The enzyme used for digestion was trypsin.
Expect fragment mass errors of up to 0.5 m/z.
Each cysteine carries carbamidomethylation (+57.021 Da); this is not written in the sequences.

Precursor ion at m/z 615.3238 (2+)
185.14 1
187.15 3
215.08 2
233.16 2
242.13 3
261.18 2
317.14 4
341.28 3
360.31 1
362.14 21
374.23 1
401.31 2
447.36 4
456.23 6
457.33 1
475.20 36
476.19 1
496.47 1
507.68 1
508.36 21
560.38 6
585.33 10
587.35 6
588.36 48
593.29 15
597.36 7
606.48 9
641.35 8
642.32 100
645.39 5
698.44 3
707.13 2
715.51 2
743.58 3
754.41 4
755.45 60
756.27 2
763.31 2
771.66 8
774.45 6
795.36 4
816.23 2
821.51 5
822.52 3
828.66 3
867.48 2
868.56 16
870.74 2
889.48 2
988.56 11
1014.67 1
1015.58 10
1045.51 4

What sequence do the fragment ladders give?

The precursor appears at m/z 615.3238 with charge 2+; its neutral mass is 1228.633 Da.

The y ions, taken from the C-terminus, build up from water plus a proton (19.018):
y ion 185.14: +166.12 = an open gap
y ion 242.13: +56.99 = G
y ion 341.28: +99.15 = V
y ion 456.23: +114.95 = D
y ion 585.33: +129.10 = E
y ion 642.32: +56.99 = G
y ion 755.45: +113.13 = L/I
y ion 868.56: +113.11 = L/I
y ion 1015.58: +147.02 = F
Between the last y ion and the whole peptide (MH+): 214.06 = a gap, perhaps D + V, or L/I + T

b ions read from the N-terminal end; the starting point is a proton (1.007):
b2 215.08: +214.07 = a gap, perhaps D + V, or L/I + T
b3 362.14: +147.06 = F
b4 475.20: +113.06 = L/I
b5 588.36: +113.16 = L/I
b6 645.39: +57.03 = G
b7 774.45: +129.06 = E
b8 889.48: +115.03 = D
b9 988.56: +99.08 = V
b10 1045.51: +56.95 = G
From: last b ion; to: whole peptide (MH+ - H2O); difference: 166.12 = an open gap

Sequence with mass gaps: (214.07 Da)FLLGEDVG(166.12 Da). Read L as L or I.

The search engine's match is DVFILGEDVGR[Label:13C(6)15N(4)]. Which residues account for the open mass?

- DV: calculated 214.095, observed 214.07
- R[Label:13C(6)15N(4)]: calculated 166.109, observed 166.12
Peptide mass: 1228.633 Da (calculated).

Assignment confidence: confident, 99%
Fragment matches: y1 +R[Label:13C(6)15N(4)] (185.14), y2 +G (242.13), y3 +V (341.28), y4 +D (456.23), y5 +E (585.33), y6 +G (642.32), y7 +L (755.45), y8 +I (868.56), y9 +F (1015.58), y9++ (508.36), b2 +DV (215.08), b3 +F (362.14), b4 +I (475.20), b5 +L (588.36), b6 +G (645.39), b7 +E (774.45), b8 +D (889.48), b9 +V (988.56), b10 +G (1045.51), a2 (187.15), a4 (447.36), a5 (560.38), precursor-H2O++ (606.48), b4 iso1 (476.19), y7 iso1 (756.27)